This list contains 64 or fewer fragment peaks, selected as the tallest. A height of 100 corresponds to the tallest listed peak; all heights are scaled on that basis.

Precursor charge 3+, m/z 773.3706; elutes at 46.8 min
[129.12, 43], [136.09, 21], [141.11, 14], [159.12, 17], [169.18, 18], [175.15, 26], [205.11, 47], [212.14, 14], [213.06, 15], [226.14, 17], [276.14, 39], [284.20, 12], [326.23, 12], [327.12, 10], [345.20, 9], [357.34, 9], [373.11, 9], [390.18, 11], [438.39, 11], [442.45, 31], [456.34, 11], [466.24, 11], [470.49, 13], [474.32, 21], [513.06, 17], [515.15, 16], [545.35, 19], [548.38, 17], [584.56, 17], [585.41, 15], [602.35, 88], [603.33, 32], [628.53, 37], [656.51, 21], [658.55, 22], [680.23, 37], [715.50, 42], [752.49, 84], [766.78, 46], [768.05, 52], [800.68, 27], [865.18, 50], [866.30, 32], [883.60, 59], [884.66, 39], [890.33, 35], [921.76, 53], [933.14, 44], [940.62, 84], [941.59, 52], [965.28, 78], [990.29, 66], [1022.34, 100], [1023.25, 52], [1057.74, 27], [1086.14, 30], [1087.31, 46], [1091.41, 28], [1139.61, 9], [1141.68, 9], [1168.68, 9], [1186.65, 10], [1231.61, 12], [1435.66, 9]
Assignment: M[Oxidation]GANSLERMGPAM[Oxidation]GPALGAGIER [95%]
PTMs: oxidation on M1 and oxidation on M13 | Formula: C94H160N30O32S3 | Monoisotopic mass: 2317.0977 Da | Intensity explained: 56% | Taxon: Homo sapiens | Measured neutral mass: 2317.090 Da | Residues the ladder does not order: M9-G10, P11-A12, G20-E22
Explained peaks: y1 at 175.15, y4 at 474.32, y5 at 545.35, y6 at 602.35, y7 at 715.50, y9 at 883.60, y9 2+ at 442.45, y10 at 940.62, y13 2+ at 628.53, y16 2+ at 800.68, y17 2+ at 865.18, y18 2+ at 921.76, y19 2+ at 965.28, y20 2+ at 1022.34, y21 2+ at 1057.74, y22 2+ at 1086.14, b2 at 205.11, b3 at 276.14, b4 at 390.18, b8 2+ at 438.39, b12 at 1231.61, b14 at 1435.66, b15 2+ at 766.78, y4-H2O at 456.34, y12-NH3 at 1141.68, b4-NH3 at 373.11, y6 13C at 603.33, y9 13C at 884.66, y10 13C at 941.59

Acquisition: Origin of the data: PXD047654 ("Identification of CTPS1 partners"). The sample material stems from Homo sapiens. Recorded for this sample: strain: HEK293T; material: cells; extract: GFP-Trap immunoprecipitate, on-bead tryptic digest. Enzyme: trypsin. Recorded with HCD fragmentation (instrument: Orbitrap Fusion). Fragment m/z values are accurate only to about 0.5.